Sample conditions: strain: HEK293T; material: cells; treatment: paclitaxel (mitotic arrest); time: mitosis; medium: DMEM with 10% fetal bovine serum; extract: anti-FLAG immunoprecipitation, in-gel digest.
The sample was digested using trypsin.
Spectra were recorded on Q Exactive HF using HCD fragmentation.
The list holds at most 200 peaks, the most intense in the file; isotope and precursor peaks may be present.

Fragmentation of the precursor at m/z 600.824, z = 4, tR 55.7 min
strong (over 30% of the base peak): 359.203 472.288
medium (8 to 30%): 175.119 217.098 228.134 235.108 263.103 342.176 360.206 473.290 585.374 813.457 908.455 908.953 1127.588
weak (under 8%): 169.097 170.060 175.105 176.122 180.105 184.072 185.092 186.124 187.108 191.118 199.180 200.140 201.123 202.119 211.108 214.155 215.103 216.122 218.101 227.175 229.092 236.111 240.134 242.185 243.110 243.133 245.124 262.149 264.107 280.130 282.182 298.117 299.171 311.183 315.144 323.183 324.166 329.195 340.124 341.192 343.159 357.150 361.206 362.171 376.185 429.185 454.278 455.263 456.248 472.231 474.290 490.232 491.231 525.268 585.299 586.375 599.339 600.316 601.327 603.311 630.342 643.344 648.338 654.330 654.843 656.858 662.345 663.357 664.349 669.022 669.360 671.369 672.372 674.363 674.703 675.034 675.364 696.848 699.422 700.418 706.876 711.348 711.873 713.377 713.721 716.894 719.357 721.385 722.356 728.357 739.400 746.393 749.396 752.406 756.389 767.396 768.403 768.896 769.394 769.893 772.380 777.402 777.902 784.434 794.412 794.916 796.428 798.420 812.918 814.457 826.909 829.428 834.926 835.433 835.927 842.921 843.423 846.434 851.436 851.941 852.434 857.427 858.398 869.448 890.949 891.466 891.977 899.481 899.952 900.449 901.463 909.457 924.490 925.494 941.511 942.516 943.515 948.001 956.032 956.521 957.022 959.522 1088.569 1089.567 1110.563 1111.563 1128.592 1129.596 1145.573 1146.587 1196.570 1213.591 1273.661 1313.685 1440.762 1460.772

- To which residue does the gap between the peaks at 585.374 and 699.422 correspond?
  The residue matching the gap of 114.048 is asparagine (N), residue mass 114.043.

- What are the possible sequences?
  FDVQLKDLEK[Carbamidomethyl]WQNNLLPSR (85%)

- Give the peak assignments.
  175.119 → y1
262.149 → y2
359.203 → y3
180.105 → y3^2+
472.288 → y4
585.374 → y5
699.422 → y6
813.457 → y7
941.511 → y8
1127.588 → y9
656.858 → y10^2+
721.385 → y11^2+
835.433 → y13^2+
899.481 → y14^2+
956.032 → y15^2+
263.103 → b2
362.171 → b3
490.232 → b4
603.311 → b5
846.434 → b7
959.522 → b8
1088.569 → b9
1273.661 → b10
794.412 → b12^2+
851.436 → b13^2+
908.455 → b14^2+
713.721 → b17^3+
245.124 → y2-17
341.192 → y3-18
342.176 → y3-17
454.278 → y4-18
455.263 → y4-17
228.134 → y4-17^2+
796.428 → y7-17
924.490 → y8-17
1110.563 → y9-17
648.338 → y10-17^2+
769.394 → y12-17^2+
826.909 → y13-17^2+
585.299 → b5-18
842.921 → b13-17^2+
899.952 → b14-17^2+
235.108 → a2
185.092 → int. PS
187.108 → int. DV-28
199.180 → int. LL-28
215.103 → int. DV
227.175 → int. LL
229.092 → int. NN
242.185 → int. LK
243.110 → int. QN
243.133 → int. LE
315.144 → int. WQ
343.159 → int. DVQ
357.150 → int. QNN
429.185 → int. WQN
456.248 → int. DVQL
176.122 → y1 isotope
236.111 → a2 isotope
264.107 → b2 isotope
360.206 → y3 isotope
361.206 → y3 2nd isotope
473.290 → y4 isotope
474.290 → y4 2nd isotope
491.231 → b4 isotope
586.375 → y5 isotope
769.893 → y12-17^2+ isotope
794.916 → b12^2+ isotope
814.457 → y7 isotope
851.941 → b13^2+ isotope
900.449 → b14-17^2+ isotope
908.953 → b14^2+ isotope
909.457 → b14^2+ 2nd isotope
925.494 → y8-17 isotope
942.516 → y8 isotope
943.515 → y8 2nd isotope
1089.567 → b9 isotope
1111.563 → y9-17 isotope
1128.592 → y9 isotope
1129.596 → y9 2nd isotope

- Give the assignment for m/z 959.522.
  Peak m/z 959.522 -> b8: the first 8 residues (FDVQLKDL), charge 1+.